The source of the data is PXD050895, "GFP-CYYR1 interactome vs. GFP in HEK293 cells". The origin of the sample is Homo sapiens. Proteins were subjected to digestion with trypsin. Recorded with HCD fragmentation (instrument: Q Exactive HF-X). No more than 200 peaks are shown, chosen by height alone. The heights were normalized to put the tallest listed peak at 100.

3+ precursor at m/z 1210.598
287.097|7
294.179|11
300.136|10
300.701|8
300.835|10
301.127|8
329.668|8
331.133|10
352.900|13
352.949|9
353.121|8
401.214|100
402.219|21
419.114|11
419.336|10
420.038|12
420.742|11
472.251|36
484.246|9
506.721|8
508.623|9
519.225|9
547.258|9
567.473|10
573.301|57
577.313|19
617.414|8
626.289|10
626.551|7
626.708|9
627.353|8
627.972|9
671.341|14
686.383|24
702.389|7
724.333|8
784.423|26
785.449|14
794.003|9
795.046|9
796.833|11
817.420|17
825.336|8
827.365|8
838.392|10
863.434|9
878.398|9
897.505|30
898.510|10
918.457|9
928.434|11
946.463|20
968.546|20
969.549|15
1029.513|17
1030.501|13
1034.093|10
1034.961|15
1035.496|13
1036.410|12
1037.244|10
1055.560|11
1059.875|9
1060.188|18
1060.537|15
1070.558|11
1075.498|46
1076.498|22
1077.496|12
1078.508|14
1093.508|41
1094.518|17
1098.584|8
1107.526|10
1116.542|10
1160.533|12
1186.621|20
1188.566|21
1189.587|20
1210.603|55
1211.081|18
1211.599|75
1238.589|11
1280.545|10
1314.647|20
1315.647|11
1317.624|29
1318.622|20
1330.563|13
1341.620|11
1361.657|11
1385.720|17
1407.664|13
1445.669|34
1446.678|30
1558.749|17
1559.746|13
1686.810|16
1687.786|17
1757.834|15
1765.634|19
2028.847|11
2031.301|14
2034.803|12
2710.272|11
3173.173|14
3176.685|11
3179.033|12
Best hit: SQRVEAIIASMQATGAEEAQLQEIEEMITAPER
Conf.: near certain
Modifications: none; Chemical formula: C151H253N43O56S2; Theoretical neutral mass: 3628.7713 Da; Share of listed intensity explained: 43%; Bonds covered: 20 of 32; Species: Homo sapiens; Observed mass: 3628.772 Da; Order taken from the database: S1-A6, Q12-A13, T14-E18, P31-R33
Annotation:
| m/z | ion |
|---|---|
| 401.21 | y3 |
| 573.30 | y5 |
| 1075.50 | y9 |
| 472.25 | y4 |
| 1445.67 | y12 |
| 897.51 | b8 |
| 1446.68 | y12 13C |
| 1317.62 | y11 |
| 784.42 | b7 |
| 686.38 | y6 |
| 1076.50 | y9 13C |
| 1188.57 | y10 |
| 402.22 | y3 13C |
| 968.55 | b9 |
| 1318.62 | y11 13C |
| 1186.62 | b11 |
| 946.46 | y8 |
| 1558.75 | y13 |
| 817.42 | y7 |
| 1385.72 | b13 |
| 1686.81 | y14 |
| 969.55 | b9 13C |
| 1757.83 | y15 |
| 1078.51 | y9 13C3 |
| 671.34 | b6 |
| 1035.50 | y18-NH3++ |
| 1559.75 | y13 13C |
| 1077.50 | y9 13C2 |
| 928.43 | b18-NH3++ |
| 1055.56 | b10 |
| 898.51 | b8 13C |
| 863.43 | b17-H2O++ |